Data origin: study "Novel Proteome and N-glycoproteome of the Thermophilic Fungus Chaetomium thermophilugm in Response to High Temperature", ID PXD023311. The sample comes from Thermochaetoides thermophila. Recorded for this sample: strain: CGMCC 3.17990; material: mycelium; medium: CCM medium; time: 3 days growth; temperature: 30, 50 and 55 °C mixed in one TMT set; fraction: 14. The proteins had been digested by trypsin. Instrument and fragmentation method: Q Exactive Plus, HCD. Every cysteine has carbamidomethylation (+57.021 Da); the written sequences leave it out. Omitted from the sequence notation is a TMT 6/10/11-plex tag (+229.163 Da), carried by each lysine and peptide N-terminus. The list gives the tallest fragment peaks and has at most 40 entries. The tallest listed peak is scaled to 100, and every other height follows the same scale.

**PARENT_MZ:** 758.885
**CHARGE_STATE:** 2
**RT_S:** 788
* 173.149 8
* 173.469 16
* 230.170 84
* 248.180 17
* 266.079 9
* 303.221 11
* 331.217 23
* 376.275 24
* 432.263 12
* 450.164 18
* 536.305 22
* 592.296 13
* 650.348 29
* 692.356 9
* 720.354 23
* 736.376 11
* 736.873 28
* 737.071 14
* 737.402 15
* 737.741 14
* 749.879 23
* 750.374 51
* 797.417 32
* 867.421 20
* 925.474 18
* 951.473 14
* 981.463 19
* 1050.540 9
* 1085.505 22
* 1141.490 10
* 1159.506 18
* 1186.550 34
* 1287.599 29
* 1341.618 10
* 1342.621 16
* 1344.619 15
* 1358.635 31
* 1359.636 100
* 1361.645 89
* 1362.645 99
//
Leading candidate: TTCQFNCK, 0.99
Modifications: only the fixed ones | Elemental formula: C58[13C]8H107N15[15N]2O19S2 | Bond coverage: 7 of 7 | Protein match: Survival factor 1 (CTHT_0031420, G0S4L4)
What each peak is:
230.170,whole tag
303.221,a1
331.217,b1
376.275,y1
432.263,b2
536.305,y2
592.296,b3
650.348,y3
692.356,a4
720.354,b4
749.879,parent-H2O++
750.374,parent-NH3++
797.417,y4
867.421,b5
925.474,y5
981.463,b6
1085.505,y6
1141.490,b7
1186.550,y7